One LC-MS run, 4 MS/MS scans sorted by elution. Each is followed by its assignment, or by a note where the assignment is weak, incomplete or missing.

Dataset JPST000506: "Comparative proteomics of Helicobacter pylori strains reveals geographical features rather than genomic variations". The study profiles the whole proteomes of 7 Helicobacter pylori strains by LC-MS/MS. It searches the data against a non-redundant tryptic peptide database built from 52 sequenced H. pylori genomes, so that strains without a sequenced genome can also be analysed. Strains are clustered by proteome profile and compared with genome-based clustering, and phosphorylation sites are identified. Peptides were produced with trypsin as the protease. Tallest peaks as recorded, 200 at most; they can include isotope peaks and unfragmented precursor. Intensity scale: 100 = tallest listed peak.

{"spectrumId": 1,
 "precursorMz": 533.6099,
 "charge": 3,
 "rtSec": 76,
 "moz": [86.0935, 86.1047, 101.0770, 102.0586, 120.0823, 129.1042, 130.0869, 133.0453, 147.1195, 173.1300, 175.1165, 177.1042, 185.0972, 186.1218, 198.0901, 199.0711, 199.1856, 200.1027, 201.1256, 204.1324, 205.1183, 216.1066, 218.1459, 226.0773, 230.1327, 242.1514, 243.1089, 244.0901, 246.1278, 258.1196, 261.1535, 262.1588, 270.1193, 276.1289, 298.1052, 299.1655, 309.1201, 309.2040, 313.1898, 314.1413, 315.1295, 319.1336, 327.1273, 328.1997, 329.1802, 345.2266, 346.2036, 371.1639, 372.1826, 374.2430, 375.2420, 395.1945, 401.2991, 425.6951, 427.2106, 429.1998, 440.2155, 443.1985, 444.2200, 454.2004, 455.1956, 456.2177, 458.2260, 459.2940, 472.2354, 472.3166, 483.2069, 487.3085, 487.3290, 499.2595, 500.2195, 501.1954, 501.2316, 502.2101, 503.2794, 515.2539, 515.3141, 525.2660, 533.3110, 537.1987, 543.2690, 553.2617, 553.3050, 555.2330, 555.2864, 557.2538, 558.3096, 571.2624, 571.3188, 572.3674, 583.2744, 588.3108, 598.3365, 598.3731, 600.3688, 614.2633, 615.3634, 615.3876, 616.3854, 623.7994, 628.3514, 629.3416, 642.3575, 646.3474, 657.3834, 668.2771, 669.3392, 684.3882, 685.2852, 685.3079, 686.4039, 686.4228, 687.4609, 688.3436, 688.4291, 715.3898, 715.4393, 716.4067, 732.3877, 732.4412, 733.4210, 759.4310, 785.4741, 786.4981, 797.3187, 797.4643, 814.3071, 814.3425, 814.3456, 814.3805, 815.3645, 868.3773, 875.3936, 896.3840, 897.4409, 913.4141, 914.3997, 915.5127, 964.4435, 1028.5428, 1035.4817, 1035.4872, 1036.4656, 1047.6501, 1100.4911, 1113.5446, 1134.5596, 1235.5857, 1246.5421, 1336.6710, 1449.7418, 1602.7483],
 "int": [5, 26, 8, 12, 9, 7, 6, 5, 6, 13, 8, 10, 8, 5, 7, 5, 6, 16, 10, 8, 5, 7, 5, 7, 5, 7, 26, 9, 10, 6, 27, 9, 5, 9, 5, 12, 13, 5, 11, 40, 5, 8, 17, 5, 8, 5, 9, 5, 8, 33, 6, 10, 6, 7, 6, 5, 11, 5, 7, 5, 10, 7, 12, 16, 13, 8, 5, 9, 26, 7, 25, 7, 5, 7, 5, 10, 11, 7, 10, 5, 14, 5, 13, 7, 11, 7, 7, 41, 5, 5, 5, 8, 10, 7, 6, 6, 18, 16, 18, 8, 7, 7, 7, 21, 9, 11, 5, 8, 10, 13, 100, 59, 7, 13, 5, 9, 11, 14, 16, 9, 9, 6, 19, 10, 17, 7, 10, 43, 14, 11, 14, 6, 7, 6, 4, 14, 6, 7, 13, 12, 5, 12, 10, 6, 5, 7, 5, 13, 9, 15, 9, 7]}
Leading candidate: [+57.0215]-ANAWANEVAQILGGK, leaning
Neutral mass: 1597.808 Da
Assigned peaks:
686.4228 → y7
571.2624 → b5
314.1413 → b3
374.2430 → y4
261.1535 → y3
243.1089 → b2
487.3290 → y5
500.2195 → b4
785.4741 → y8
797.3187 → b7-NH3
615.3876 → y6
913.4141 → b8
543.2690 → a5
814.3456 → b7
685.3079 → b6
668.2771 → b6-NH3
262.1588 → y3 isotope
204.1324 → y2
896.3840 → b8-NH3
130.0869 → y1-NH3
86.0935 → immonium L/I
186.1218 → y2-H2O
315.1295 → internal ANE
483.2069 → b4-NH3
553.2617 → b5-H2O

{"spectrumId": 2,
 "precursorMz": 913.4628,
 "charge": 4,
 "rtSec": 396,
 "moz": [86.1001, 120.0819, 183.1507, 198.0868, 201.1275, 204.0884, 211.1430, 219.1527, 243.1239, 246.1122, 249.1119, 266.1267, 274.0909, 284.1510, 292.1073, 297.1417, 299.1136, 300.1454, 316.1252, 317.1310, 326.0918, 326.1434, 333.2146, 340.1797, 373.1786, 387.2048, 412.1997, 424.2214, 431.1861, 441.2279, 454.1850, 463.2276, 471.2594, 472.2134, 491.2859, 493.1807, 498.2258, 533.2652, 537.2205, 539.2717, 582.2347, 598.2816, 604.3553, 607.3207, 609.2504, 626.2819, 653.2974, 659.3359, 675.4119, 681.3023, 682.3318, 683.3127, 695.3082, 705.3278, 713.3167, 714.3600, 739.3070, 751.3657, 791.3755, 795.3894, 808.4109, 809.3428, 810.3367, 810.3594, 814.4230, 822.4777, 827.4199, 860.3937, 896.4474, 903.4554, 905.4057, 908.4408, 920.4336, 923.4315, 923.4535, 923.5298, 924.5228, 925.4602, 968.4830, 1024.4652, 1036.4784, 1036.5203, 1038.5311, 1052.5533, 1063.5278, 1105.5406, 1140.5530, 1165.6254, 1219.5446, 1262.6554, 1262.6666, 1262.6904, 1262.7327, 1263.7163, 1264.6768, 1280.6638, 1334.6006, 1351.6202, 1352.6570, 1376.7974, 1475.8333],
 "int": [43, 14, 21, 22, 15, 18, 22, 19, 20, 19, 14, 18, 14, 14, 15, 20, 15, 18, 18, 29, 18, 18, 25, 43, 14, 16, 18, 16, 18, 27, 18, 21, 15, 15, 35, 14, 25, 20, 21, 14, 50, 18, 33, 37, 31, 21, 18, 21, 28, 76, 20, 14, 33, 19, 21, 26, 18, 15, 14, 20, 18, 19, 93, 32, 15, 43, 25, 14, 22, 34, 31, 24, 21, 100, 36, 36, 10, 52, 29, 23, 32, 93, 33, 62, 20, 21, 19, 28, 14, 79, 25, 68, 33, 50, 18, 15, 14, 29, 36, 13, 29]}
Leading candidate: [+57.0215]-VC[+57.0215]HQVELISNNPNASQQSIVIPLETFALSASVK, leaning or VC[+57.0215]H[+57.0215]QVELISNNPNASQQSIVIPLETFALSASVK, doubtful
The site of the modification is ambiguous.
Protein's organism: Helicobacter pylori; Neutral mass: 3649.822 Da
Assigned peaks under the best match:
923.4315 → b7
1036.5203 → b8
681.3023 → b5
1262.6904 → y12
1052.5533 → y10
582.2347 → b4
822.4777 → y8
923.5298 → y9
491.2859 → y5
604.3553 → y6
810.3594 → b6
1351.6202 → b11
317.1310 → b2
675.4119 → y7
1165.6254 → y11
333.2146 → y3
498.2258 → internal PNASQ
659.3359 → internal PLETFA
1105.5406 → b9-H2O
431.1861 → internal SQQS
454.1850 → b3
316.1252 → internal SNN
326.1434 → internal NNP
1264.6768 → y24++
299.1136 → b2-H2O
1334.6006 → b11-NH3
120.0819 → immonium F

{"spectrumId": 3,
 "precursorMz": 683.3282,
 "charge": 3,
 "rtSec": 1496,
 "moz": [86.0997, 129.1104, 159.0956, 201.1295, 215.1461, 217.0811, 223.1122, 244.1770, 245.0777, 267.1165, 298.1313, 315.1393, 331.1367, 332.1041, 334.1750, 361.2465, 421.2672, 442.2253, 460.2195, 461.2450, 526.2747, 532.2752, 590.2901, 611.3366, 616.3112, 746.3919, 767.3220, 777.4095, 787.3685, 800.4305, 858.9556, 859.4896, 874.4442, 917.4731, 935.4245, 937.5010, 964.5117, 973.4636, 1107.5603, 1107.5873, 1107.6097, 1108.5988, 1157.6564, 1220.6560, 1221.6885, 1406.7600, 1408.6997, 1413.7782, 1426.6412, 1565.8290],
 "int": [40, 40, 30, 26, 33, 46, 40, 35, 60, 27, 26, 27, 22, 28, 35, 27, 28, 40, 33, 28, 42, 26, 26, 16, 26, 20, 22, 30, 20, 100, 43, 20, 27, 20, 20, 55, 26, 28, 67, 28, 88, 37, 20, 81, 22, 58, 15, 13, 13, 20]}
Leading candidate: N[+0.9840]ESYFWLGLHPLEWQK, fairly confident
Modified residues: deamidation on N1; Theoretical neutral mass: 2046.9840 Da; Error: -10.3 ppm; Protein's organism: Helicobacter pylori; Neutral mass: 2046.963 Da; Stretches of unproven order: N1-E2, G8-L9, P11-L12, W14-K16
Assigned peaks:
800.4305 → y6
1220.6560 → y10
245.0777 → b2
1406.7600 → y11
937.5010 → y7
217.0811 → a2
858.9556 → y13++
1108.5988 → y9 isotope
777.4095 → y12++
461.2450 → y3
332.1041 → b3
1107.5873 → y9
590.2901 → y4

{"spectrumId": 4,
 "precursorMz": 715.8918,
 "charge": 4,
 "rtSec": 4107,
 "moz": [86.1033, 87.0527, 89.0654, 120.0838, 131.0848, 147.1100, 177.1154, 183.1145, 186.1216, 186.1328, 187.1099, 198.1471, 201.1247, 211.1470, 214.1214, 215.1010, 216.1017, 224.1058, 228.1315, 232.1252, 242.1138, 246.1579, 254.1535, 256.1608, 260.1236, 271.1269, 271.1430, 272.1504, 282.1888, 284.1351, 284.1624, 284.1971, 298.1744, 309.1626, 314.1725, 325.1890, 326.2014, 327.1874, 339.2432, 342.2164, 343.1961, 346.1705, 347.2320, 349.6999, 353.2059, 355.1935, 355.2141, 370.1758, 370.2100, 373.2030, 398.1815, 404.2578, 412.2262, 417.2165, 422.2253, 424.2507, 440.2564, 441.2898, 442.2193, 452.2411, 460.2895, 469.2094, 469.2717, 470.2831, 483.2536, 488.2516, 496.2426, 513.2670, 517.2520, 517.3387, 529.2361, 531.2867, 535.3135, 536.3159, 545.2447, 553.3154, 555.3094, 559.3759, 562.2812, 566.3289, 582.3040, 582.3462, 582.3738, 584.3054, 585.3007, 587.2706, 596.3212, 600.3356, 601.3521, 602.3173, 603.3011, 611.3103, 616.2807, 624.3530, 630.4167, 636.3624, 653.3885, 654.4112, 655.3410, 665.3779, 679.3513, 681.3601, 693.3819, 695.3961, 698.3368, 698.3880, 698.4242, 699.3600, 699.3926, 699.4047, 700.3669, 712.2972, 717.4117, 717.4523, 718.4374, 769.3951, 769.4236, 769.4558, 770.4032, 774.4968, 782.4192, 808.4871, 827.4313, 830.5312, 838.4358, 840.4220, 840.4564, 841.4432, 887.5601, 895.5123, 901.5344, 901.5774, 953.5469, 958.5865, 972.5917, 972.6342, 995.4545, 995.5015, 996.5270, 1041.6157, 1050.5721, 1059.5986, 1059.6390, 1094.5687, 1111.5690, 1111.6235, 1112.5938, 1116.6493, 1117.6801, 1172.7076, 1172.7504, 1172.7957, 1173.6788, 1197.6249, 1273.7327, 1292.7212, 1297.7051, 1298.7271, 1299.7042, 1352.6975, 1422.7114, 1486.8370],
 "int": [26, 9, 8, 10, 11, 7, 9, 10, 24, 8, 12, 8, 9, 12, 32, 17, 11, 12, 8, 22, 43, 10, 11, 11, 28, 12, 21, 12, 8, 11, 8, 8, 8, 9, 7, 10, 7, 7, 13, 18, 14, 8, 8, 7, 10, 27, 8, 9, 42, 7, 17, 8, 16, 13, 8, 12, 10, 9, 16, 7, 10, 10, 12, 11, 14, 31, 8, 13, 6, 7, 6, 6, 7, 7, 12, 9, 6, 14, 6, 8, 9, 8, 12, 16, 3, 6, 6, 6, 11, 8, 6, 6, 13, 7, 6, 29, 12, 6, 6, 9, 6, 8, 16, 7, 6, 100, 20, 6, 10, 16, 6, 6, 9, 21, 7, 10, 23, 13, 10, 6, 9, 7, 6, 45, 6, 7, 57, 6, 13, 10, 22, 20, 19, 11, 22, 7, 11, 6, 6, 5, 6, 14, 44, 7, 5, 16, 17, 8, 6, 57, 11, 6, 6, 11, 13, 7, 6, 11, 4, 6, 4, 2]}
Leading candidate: [+57.0215]-GVGVVIAPWNFPVGISVGTIAAPLAAGNR, leaning
Neutral mass: 2859.538 Da
Assigned peaks:
698.3880 → y7
840.4564 → y9
370.2100 → b4
214.1214 → b2
488.2516 → y5
186.1216 → a2
769.4236 → y8
271.1430 → b3
953.5469 → y10
398.1815 → internal PWN
412.2262 → y9-NH3++
1111.6235 → y12
584.3054 → y6-NH3
343.1961 → internal GTIA
417.2165 → y4
545.2447 → internal PWNF
469.2717 → b5
653.3885 → b7
1197.6249 → b11
601.3521 → y6
256.1608 → internal VGV
699.3926 → y7 isotope
582.3462 → b6
681.3601 → y7-NH3
349.6999 → y7++
1094.5687 → y12-NH3
1297.7051 → y14
1050.5721 → b10